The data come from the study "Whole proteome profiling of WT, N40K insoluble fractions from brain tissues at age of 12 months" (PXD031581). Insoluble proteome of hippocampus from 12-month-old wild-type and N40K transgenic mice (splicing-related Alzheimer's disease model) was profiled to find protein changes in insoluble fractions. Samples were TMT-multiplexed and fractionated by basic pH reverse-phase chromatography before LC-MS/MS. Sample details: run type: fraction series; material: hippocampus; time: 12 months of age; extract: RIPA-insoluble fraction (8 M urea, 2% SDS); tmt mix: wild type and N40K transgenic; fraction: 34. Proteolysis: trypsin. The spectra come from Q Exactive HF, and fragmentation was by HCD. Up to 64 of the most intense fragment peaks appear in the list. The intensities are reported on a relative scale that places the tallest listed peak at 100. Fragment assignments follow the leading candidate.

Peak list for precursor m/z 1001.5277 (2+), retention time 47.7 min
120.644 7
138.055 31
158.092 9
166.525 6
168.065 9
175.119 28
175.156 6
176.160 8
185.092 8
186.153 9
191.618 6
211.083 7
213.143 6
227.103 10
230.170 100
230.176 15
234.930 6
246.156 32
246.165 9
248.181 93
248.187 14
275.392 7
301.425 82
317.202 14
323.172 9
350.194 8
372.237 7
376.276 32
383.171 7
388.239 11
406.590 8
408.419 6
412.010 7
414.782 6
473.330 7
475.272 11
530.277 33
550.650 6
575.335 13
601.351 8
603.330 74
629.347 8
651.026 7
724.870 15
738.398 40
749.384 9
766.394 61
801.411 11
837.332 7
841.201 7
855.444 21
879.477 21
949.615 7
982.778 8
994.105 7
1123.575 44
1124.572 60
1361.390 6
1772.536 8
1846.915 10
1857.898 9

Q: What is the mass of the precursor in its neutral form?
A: From (m/z − 1.00728) × 2 we get 2001.041 Da.

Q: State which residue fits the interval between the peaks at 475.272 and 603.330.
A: Subtraction gives 128.058, which matches the residue mass of glutamine (Q) (128.059).

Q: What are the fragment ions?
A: y1 +R (175.12), y2 +A (246.16), y7 (801.41), y10 +PPQ (1123.58), b1 +[+229.1629]-S (317.20), b2 +A (388.24), b3 +S (475.27), b4 +Q (603.33), b5 +Y (766.39), b6 +I (879.48), y1-NH3 (158.09), a4 (575.34), a5 (738.40), internal PPQ (323.17), intact tag (230.17), y10 M+1 (1124.57)

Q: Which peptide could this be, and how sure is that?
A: [+229.1629]-SASQYIPPQPSIEEAR
Probability: 0.99
Runners-up: none found

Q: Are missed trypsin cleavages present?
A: The peptide contains none.

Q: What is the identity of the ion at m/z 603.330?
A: Identity of m/z 603.330: b4 - the first 4 residues (SASQ), charge 1+.

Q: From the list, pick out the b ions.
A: b1, b2, b3, b4, b5 and b6.